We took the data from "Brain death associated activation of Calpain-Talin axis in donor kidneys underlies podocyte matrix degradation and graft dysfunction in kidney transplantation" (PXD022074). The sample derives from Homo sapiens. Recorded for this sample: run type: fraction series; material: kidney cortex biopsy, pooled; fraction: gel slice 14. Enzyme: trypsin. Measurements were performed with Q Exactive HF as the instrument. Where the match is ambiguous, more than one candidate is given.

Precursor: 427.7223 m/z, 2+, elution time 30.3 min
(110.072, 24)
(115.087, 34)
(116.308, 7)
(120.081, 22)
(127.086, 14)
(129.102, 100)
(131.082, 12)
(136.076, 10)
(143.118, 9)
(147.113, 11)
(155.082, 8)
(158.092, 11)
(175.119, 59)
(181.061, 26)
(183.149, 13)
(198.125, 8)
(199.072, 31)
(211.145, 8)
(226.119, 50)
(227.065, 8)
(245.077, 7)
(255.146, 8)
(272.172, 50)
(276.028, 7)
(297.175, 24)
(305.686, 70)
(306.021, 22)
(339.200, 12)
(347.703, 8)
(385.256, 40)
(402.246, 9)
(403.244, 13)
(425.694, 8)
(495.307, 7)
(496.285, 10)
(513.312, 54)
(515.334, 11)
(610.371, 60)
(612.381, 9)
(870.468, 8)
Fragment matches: 175.119 (y_1 +R), 272.172 (y_2 +P), 385.256 (y_3 +L), 513.312 (y_4 +Q), 610.371 (y_5 +P), 305.686 (y_5 2+), 245.077 (b_2 +ED), 158.092 (y_1-NH3), 255.146 (y_2-NH3), 495.307 (y_4-H2O), 496.285 (y_4-NH3), 297.175 (y_5-NH3 2+), 227.065 (b_2-H2O), 183.149 (internal-LP-CO), 198.125 (internal-PQ-CO), 211.145 (internal-LP), 226.119 (internal-PQ)
Hits:
* EDPQLPR [confident]
Mods: none
Share of listed intensity explained: 54%
Cleavages seen: 5 of 6
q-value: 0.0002
Protein match: Stromal membrane-associated protein 2 (SMAP2, Q8WU79)
Protein positions: 168-174
Organism: Homo sapiens
Observed mass: 853.430 Da
Order not fixed by the main ion series: E1-D2